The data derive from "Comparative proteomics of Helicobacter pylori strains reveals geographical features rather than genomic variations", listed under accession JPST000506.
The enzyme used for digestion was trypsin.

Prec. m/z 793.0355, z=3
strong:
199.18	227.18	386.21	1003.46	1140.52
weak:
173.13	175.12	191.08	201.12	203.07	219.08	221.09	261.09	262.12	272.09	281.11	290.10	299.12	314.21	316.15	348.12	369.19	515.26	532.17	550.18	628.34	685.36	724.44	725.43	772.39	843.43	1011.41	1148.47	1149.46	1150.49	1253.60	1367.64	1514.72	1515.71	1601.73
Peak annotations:
y1 +R	175.12
y3 +PN	386.21
y4 +E	515.26
y5 +I	628.34
y6 +G	685.36
y7 +S	772.39
y8 +A	843.43
y9 +C(cam)	1003.46
y10 +H	1140.52
y11 +I	1253.60
y12 +N	1367.64
y13 +F	1514.72
b2 +LL	227.18
b3 +S	314.21
y3-NH3	369.19
a2	199.18
int LS-CO	173.13
int SM-CO	191.08
int LS	201.12
int SD	203.07
int SM	219.08
int ME	261.09
int FN	262.12
int SDS-H2O	272.09
int SDS	290.10
int LSD	316.15
int SME	348.12
y13 isotope	1515.71
Ranking: {"LLSDSMESFNIHC(cam)ASGIEPNR": "near certain"}
Calculated monoisotopic mass: 2376.0838 Da | Protein: Fumarate hydratase class II (fumC, O25883) | Residues: 374-394 | Organism: Helicobacter pylori | Neutral mass: 2376.085 Da